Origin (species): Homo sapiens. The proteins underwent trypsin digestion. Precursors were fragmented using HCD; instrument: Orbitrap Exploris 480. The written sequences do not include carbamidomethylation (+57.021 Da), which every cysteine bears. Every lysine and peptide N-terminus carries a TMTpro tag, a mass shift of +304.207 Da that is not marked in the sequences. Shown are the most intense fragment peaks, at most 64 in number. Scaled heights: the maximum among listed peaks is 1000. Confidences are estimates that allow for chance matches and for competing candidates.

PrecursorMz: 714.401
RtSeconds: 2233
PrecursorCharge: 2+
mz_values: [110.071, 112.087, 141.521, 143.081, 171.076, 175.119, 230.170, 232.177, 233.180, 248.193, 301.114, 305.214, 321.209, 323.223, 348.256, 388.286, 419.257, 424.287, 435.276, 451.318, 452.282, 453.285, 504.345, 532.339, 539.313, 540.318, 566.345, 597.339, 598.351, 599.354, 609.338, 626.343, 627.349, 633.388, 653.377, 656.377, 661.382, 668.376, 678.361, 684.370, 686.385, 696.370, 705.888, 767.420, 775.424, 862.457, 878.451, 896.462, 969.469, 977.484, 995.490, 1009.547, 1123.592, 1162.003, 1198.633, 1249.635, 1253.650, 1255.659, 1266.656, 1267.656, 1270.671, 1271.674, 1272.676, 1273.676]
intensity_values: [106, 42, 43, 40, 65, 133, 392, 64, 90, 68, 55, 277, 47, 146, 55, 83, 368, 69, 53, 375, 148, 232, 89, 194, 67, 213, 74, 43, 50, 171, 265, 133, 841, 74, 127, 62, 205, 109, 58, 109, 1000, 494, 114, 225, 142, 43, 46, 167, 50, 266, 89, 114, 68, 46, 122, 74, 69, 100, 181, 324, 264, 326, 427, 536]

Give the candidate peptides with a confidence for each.
  NIENSDK (99%)

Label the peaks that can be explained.
tag ion at 305.214; b1 at 419.257; y1 at 451.318; a2 at 504.345; b2 at 532.339; y2 at 566.345; a3 at 633.388; y3 at 653.377; b3 at 661.382; precursor-NH3²⁺ at 705.888; y4 at 767.420; b4 at 775.424; b5 at 862.457; y5-H2O at 878.451; y5 at 896.462; b6 at 977.484; y6 at 1009.547

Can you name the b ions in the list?
b1, b2, b3, b4, b5 and b6.

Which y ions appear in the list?
y1, y2, y3, y4, y5 and y6.

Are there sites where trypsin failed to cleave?
None.

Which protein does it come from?
BAG family molecular chaperone regulator 2 (BAG2, O95816), residues 180 to 186.